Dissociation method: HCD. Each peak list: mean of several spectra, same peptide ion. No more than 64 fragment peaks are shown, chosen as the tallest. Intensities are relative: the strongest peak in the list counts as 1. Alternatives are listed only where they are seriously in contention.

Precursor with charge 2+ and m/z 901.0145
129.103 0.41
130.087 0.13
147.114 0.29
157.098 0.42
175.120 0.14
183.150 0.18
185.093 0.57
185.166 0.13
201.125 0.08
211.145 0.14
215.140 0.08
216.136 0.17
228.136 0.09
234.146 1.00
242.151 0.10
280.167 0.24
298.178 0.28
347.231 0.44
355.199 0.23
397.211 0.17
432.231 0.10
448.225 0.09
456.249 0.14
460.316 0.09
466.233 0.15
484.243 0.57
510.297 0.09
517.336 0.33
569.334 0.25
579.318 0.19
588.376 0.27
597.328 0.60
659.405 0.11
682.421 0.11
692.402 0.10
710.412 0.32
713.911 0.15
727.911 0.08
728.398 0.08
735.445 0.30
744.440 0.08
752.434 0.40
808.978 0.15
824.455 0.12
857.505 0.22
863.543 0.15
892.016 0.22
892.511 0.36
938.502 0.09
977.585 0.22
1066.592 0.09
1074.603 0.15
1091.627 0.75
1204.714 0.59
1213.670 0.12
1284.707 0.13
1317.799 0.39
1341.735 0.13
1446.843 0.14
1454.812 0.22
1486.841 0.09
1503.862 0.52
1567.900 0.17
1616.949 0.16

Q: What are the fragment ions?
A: [(147.11, "y1"), (234.15, "y2"), (347.23, "y3"), (460.32, "y4"), (517.34, "y5"), (588.38, "y6"), (735.45, "y7"), (863.54, "y8"), (977.59, "y9"), (1091.63, "y10"), (1204.71, "y11"), (1317.80, "y12"), (659.41, "y12²⁺"), (1446.84, "y13"), (1503.86, "y14"), (752.43, "y14²⁺"), (1616.95, "y15"), (808.98, "y15²⁺"), (857.51, "y16²⁺"), (185.09, "b2"), (298.18, "b3"), (355.20, "b4"), (484.24, "b5"), (597.33, "b6"), (710.41, "b7"), (824.46, "b8"), (938.50, "b9"), (1066.59, "b10"), (1213.67, "b11"), (1284.71, "b12"), (1341.74, "b13"), (1454.81, "b14"), (727.91, "b14²⁺"), (1567.90, "b15"), (129.10, "y1-H2O"), (130.09, "y1-NH3"), (216.14, "y2-H2O"), (1074.60, "y10-NH3"), (1486.84, "y14-NH3"), (280.17, "b3-H2O"), (466.23, "b5-H2O"), (579.32, "b6-H2O"), (692.40, "b7-H2O"), (157.10, "a2"), (456.25, "a5"), (569.33, "a6"), (682.42, "a7"), (892.02, "precursor-H2O²⁺"), (892.51, "precursor-NH3²⁺"), (183.15, "internal-PI-CO"), (201.13, "internal-IS"), (211.15, "internal-PI"), (228.14, "internal-IN"), (242.15, "internal-AGL"), (397.21, "internal-PIGE"), (510.30, "internal-PIGEL")]

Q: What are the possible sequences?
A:
1. SPIGELINNKFAGLISK (99%)